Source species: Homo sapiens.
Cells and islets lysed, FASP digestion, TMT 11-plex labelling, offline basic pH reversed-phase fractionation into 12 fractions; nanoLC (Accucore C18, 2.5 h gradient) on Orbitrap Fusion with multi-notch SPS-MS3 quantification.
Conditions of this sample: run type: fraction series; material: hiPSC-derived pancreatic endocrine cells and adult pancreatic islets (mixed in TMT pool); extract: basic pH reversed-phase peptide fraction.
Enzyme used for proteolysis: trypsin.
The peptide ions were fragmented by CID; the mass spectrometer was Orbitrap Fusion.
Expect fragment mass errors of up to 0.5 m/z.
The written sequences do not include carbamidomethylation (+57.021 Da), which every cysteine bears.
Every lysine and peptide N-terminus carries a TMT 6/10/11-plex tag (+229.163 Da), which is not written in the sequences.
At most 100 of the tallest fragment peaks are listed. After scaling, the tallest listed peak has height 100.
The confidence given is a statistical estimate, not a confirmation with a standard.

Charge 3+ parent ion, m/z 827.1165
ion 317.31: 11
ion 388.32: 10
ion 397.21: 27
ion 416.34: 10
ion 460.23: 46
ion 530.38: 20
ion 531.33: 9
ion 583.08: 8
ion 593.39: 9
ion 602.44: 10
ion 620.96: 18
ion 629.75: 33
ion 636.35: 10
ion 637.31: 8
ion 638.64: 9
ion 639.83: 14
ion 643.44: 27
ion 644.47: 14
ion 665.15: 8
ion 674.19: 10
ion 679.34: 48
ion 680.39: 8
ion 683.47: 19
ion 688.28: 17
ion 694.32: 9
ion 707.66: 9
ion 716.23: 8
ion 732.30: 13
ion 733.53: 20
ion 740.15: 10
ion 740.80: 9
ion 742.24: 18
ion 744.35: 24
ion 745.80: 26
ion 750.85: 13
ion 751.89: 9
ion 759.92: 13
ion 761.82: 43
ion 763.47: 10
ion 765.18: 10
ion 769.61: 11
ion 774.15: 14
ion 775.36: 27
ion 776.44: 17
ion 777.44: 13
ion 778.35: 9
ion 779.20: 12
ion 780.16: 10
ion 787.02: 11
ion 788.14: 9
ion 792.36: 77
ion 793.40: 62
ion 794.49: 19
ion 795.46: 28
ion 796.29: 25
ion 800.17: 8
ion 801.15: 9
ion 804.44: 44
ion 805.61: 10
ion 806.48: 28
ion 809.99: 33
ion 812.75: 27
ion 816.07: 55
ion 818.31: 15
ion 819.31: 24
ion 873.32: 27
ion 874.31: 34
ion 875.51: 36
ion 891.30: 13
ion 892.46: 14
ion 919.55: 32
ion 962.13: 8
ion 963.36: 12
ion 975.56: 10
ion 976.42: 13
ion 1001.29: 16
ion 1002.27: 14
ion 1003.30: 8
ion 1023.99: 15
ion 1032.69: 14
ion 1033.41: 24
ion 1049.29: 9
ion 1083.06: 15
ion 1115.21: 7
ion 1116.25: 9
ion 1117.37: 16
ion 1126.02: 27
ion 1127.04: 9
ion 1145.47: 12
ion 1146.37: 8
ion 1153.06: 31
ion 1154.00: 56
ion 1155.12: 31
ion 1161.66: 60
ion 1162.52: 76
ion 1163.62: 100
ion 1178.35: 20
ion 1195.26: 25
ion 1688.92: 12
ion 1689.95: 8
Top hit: SVNLTEQNSNNSAVPYKR (confident)
Chemical formula: C100[13C]8H177N29[15N]2O35; Calculated monoisotopic mass: 2478.3232 Da; Bond coverage: 12 of 17; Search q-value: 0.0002; Residues the ladder does not order: N8-S9, N11-A13, P15-K17
Fragment assignments:
| m/z | ion |
|---|---|
| 317.31 | b1 |
| 416.34 | b2 |
| 639.83 | y9 2+ |
| 643.44 | b4 |
| 644.47 | b4 isotope |
| 740.15 | y11 2+ |
| 744.35 | b5 |
| 775.36 | y4-NH3 |
| 776.44 | y4-NH3 isotope |
| 792.36 | y4 |
| 873.32 | b6 |
| 891.30 | y5 |
| 975.56 | y15 2+ |
| 1001.29 | b7 |
| 1032.69 | y16 2+ |
| 1153.06 | b17 2+ |
| 1163.62 | y8 |